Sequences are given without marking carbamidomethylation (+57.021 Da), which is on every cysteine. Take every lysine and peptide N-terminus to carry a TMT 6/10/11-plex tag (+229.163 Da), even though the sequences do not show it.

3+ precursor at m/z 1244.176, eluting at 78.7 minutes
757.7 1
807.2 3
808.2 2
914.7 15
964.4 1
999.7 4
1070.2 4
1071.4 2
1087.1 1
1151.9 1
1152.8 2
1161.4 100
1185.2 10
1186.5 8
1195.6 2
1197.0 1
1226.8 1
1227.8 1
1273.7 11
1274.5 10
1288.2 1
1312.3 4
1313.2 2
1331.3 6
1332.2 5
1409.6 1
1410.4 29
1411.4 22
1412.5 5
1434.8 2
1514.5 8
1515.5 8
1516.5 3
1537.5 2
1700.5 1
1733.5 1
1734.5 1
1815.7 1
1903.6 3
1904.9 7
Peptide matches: {"ADGDS(ph)DAEDPGAPPEAVGAGQPEDEEDDAEYFR": "good"}
Order taken from the database: A1-E8, P10-A12, P13-E15, A16-V17, G18-Q21, P22-R33
Identified fragments:
- y12, 1514.5
- y16^2+, 914.7
- y18^2+, 999.7
- y21^2+, 1161.4
- y24^2+, 1273.7
- y25^2+, 1331.3
- b8, 1070.2
- b9, 1185.2
- b12, 1410.4
- b17, 1903.6
- b12-H3PO4, 1312.3
- b8 isotope, 1071.4
- b12-H3PO4 isotope, 1313.2
- b12 isotope, 1411.4

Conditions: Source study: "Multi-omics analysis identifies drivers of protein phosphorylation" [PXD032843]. Sampled organism(s): Mus musculus. Conditions of this sample: strain: Collaborative Cross strains (mixed in multiplex); material: liver; treatment: fasted 6 hours; extract: Fe-NTA phosphopeptide enrichment; multiplexed samples: male and female mice of 58 Collaborative Cross strains plus pooled reference. The digest was prepared with trypsin. Note that fragmentation was by CID. The fragment scans are low resolution (about ±0.5 m/z).